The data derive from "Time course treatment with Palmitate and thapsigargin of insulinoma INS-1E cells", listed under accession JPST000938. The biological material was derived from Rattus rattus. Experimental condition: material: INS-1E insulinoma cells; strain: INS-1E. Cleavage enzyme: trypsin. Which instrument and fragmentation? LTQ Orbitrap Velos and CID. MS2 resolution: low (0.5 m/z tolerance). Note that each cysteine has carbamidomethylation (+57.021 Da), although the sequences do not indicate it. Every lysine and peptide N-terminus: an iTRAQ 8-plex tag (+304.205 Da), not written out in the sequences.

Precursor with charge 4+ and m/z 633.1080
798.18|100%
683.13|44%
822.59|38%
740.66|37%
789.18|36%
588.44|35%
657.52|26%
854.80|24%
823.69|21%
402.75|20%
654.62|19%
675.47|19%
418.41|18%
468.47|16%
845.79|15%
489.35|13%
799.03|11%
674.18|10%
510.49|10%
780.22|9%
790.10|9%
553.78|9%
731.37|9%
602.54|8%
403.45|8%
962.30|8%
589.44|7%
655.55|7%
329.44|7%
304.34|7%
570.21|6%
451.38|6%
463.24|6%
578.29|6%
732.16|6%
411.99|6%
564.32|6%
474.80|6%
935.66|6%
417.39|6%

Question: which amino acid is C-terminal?
Lysine [K].

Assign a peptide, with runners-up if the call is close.
IAVSFLDDGSNSADLIRK
Estimated probability: 99%

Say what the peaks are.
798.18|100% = y12^2
683.13|44% = y10^2
822.59|38% = b5
740.66|37% = y11^2
789.18|36% = y12-18^2
588.44|35% = b3
657.52|26% = b4-18
854.80|24% = y13^2
823.69|21% = b5+i
402.75|20% = unassigned
654.62|19% = y9^2
675.47|19% = b4
418.41|18% = b1
468.47|16% = b6^2
845.79|15% = unassigned
489.35|13% = b2
799.03|11% = unassigned
674.18|10% = unassigned
510.49|10% = y6^2
780.22|9% = unassigned
790.10|9% = unassigned
553.78|9% = y7^2
731.37|9% = unassigned
602.54|8% = unassigned
403.45|8% = unassigned
962.30|8% = unassigned
589.44|7% = unassigned
655.55|7% = unassigned
329.44|7% = unassigned
304.34|7% = y2^2
570.21|6% = unassigned
451.38|6% = y1
463.24|6% = unassigned
578.29|6% = unassigned
732.16|6% = unassigned
411.99|6% = unassigned
564.32|6% = unassigned
474.80|6% = y5^2
935.66|6% = b6
417.39|6% = y4^2